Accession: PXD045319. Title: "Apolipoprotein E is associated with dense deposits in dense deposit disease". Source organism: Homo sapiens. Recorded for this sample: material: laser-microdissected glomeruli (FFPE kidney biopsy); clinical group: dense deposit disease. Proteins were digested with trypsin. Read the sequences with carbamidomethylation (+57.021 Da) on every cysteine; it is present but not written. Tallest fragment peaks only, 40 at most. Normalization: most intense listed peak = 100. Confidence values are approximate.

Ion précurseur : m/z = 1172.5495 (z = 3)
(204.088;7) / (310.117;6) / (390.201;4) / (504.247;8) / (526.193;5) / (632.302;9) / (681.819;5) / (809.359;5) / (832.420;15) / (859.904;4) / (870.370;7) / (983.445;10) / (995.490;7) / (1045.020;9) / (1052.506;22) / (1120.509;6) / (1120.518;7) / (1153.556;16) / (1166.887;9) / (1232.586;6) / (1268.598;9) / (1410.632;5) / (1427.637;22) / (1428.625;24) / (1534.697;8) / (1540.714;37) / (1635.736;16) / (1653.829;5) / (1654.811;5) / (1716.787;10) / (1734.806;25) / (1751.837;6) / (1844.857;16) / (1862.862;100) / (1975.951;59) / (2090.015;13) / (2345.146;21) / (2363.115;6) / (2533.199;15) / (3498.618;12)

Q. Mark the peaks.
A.
- b18, 1862.862
- b19, 1975.951
- y13, 1540.714
- b17, 1734.806
- y9, 1052.506
- y12, 1427.637
- y10, 1153.556
- b16, 1635.736
- b18-H2O, 1844.857
- y7, 832.420
- y22, 2533.199
- b10, 983.445
- b17-H2O, 1716.787
- precursor-NH3+++, 1166.887
- y5, 632.302
- b20++, 1045.020
- b15, 1534.697
- y4, 504.247
- y8, 995.490
- b9, 870.370
- b3, 310.117
- b22, 2363.115
- b23++, 1232.586
- b11, 1120.509
- b16-H2O++, 809.359
- b5, 526.193
- b13++, 681.819
- y3, 390.201

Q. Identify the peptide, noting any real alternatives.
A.
1. N[+0.9840]GHSESSGLIHLEGDTVQIICNTGYSLQNNEK: 98%

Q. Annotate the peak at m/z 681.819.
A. Assignment for m/z 681.819: b13++, i.e. the first 13 residues (NGHSESSGLIHLE), charge 2+.

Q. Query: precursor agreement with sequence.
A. We calculate m/z 1172.5496, so the error is -0.1 ppm.

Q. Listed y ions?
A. y3, y4, y5, y7, y8, y9, y10, y12, y13 and y22.

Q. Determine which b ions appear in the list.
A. b3, b5, b9, b10, b11, b13, b15, b16, b17, b18, b19, b20, b22 and b23.